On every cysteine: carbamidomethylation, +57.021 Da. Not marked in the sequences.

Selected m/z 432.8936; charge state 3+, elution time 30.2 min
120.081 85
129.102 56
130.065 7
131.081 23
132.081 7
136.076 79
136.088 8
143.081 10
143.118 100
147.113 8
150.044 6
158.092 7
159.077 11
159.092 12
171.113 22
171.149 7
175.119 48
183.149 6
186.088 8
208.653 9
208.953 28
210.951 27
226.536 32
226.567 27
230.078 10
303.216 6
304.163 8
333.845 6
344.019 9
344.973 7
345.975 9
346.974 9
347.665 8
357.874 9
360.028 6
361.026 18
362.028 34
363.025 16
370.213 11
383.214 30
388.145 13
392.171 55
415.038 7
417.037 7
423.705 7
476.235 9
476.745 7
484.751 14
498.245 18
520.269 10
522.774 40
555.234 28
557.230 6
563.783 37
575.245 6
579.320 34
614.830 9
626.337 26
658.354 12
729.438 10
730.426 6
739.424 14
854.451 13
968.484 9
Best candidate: GLSANDLKDHAR
Conf.: secure
Other candidates: n/a
Modified residues: none | Elemental formula: C53H89N19O19 | Theoretical neutral mass: 1295.6582 Da | Cleavages seen: 9 of 11 | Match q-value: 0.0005
Ion assignments: a2 at 143.118; y1 at 175.119; y10²⁺ at 563.783; y3 at 383.214; y5 at 626.337; b2 at 171.113; y4 at 498.245; y8²⁺ at 484.751; y6 at 739.424; y7 at 854.451; internal-SAND at 388.145; y6²⁺ at 370.213; y9²⁺ at 520.269; y8 at 968.484; y8-NH3²⁺ at 476.235; y1-NH3 at 158.092

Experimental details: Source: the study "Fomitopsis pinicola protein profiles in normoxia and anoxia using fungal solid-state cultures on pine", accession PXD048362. Origin (species): Fomitopsis pinicola. The digest was prepared with trypsin. Instrument | Orbitrap Exploris 480.